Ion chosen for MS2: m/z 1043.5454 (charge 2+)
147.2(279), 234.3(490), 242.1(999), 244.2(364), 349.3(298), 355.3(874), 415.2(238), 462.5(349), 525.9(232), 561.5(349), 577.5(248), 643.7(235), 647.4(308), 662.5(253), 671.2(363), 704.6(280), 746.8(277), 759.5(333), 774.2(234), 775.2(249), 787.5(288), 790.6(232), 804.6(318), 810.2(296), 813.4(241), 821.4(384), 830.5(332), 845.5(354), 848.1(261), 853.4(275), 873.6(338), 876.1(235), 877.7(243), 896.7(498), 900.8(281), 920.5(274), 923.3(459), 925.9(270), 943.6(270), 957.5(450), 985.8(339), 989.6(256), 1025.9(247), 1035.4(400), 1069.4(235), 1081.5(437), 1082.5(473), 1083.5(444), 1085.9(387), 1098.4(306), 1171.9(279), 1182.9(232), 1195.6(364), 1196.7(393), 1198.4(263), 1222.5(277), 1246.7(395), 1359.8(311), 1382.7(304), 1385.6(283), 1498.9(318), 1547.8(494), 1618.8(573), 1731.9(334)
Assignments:
y1: 147.2
y2: 234.3
y3: 349.3
y4: 462.5
y5: 561.5
y6: 662.5
y11: 1246.7
y12: 1359.8
y14: 1547.8
y15: 1618.8
y15^2: 810.2
y16: 1731.9
y17^2: 923.3
b2: 242.1
b3: 355.3
Proposed sequence: IQIIATSLC(+57.02)HTDATVIDSK [very high]
Monoisotopic mass: 2085.0776 Da
Mass error: -0.7 ppm
Share of listed intensity explained: 31%
Bonds covered: 12 of 18
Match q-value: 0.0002
Organism: Homo sapiens
Order not fixed by the main ion series: I1-Q2, T6-S7, C9-A13

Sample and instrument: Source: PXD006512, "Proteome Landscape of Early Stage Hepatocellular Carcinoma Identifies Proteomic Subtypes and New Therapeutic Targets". Organism: Homo sapiens. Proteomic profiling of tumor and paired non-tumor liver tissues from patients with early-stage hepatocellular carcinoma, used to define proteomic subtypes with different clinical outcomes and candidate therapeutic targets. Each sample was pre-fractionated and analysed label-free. Proteins were proteolysed with trypsin. Mass spectrometer: Orbitrap Fusion. Fragmentation method: HCD. Fragment tolerance: 0.5 m/z.